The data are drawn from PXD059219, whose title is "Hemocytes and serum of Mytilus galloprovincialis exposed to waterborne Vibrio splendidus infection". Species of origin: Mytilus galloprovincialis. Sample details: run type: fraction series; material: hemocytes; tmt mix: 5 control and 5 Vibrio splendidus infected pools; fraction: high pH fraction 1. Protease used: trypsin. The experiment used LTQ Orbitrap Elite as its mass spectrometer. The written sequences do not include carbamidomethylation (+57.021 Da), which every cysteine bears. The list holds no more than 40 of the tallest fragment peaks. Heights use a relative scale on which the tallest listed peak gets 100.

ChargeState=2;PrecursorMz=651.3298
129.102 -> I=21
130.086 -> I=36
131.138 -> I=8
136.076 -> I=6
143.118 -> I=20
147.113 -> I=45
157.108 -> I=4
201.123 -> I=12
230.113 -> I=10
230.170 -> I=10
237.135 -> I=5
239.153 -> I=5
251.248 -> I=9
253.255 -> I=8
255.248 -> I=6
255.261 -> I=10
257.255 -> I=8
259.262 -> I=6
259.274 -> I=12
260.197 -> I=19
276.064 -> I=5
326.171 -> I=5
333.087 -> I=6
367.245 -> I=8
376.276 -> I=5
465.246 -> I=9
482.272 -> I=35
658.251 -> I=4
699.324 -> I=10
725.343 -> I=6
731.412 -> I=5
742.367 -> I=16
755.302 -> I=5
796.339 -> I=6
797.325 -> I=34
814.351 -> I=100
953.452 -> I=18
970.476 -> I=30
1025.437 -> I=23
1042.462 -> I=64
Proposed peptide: RPLDCGDIDIK [firm, 99%]
PTMs: only the fixed ones
Molecular formula: C54H92N16O19S
Mass error: +0.4 ppm
Bonds covered: 6 of 10
Neutral mass: 1300.645 Da
Residues whose order the peaks leave open: R1-L3, C5-G6, I8-D9
Annotation:
y(1)-H2O	129.102
y(1)-NH3	130.086
y(1)	147.113
b(2)-NH3	237.135
y(2)	260.197
internal-DC	276.064
internal-PLD	326.171
internal-DCG	333.087
b(3)	367.245
b(4)-NH3	465.246
b(4)	482.272
internal-PLDCGD	658.251
b(6)	699.324
b(7)-H2O	796.339
b(7)-NH3	797.325
b(7)	814.351
b(9)-NH3	1025.437
b(9)	1042.462